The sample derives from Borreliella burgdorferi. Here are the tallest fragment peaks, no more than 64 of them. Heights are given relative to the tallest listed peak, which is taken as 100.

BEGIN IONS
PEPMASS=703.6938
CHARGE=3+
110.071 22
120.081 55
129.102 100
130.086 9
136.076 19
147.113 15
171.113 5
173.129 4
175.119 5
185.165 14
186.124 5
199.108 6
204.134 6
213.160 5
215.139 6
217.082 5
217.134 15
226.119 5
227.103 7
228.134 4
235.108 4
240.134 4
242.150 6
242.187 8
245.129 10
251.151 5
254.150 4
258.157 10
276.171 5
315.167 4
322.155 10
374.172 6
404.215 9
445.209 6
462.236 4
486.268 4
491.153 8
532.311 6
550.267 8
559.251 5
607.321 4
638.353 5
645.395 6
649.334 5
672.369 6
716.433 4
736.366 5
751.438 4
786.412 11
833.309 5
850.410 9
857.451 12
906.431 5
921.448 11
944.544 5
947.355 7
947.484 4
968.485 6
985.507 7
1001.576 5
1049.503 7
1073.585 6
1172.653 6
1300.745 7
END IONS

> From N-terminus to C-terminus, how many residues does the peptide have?
Peptide length = 19 residues.

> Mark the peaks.
175.119 y1+ +R, 322.155 y2+ +M[+15.9949], 550.267 y4+ +LD, 649.334 y5+ +V, 736.366 y6+ +S, 850.410 y7+ +N, 921.448 y8+ +A, 1049.503 y9+ +Q, 213.160 b2+ +LV, 947.484 b9+, 258.157 y2-CH4SO+, 486.268 y4-CH4SO+, 672.369 y6-CH4SO+, 786.412 y7-CH4SO+, 857.451 y8-CH4SO+, 985.507 y9-CH4SO+, 185.165 a2+, 120.081 immonium F

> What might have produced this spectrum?
LVSNFGLSEIQANSVLDM[+15.9949]R
ID confidence: very strong

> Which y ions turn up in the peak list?
y1, y2, y4, y5, y6, y7, y8 and y9.

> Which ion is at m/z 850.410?
The ion at m/z 850.410 is y7+, corresponding to the last 7 residues (NSVLDMR), charge 1+.

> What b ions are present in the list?
b2 and b9.